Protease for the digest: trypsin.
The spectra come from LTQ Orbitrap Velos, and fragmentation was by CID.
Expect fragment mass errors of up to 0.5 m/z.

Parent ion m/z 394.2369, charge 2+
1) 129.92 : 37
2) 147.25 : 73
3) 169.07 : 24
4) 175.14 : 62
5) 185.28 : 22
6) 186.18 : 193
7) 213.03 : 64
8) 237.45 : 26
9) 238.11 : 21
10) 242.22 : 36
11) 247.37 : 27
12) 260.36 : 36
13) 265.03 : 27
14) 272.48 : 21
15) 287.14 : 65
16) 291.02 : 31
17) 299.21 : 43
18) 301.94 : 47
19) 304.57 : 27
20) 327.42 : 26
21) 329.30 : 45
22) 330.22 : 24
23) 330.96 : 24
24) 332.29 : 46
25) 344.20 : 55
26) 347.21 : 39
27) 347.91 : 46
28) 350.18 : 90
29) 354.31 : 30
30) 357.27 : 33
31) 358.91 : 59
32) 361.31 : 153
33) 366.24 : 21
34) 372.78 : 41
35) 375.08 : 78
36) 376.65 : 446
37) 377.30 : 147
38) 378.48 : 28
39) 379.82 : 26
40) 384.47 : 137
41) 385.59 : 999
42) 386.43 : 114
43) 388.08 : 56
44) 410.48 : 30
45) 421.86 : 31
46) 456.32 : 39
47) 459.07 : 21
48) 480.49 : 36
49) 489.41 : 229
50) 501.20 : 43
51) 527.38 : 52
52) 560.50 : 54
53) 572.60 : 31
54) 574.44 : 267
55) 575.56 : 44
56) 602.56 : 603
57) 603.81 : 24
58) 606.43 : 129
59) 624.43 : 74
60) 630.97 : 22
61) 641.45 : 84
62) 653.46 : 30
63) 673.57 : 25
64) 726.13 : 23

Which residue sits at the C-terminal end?
K, that is, lysine.

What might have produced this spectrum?
ANLQTIK
Match confidence: 0.99
Other contenders: n/a

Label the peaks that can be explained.
  147.25 y1
  169.07 b2-NH3
  186.18 b2
  260.36 y2
  299.21 b3
  361.31 y3
  385.59 parent-H2O++
  489.41 y4
  602.56 y5
  624.43 b6-NH3
  641.45 b6

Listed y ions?
y1, y2, y3, y4 and y5.

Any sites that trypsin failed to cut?
None.

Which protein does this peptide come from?
NADP-dependent oxidoreductase domain-containing protein (BN1723_016544, A0A0G4NGE1), residues 436 to 442; it is shared, with other genes numbering 4.

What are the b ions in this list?
b2, b3 and b6.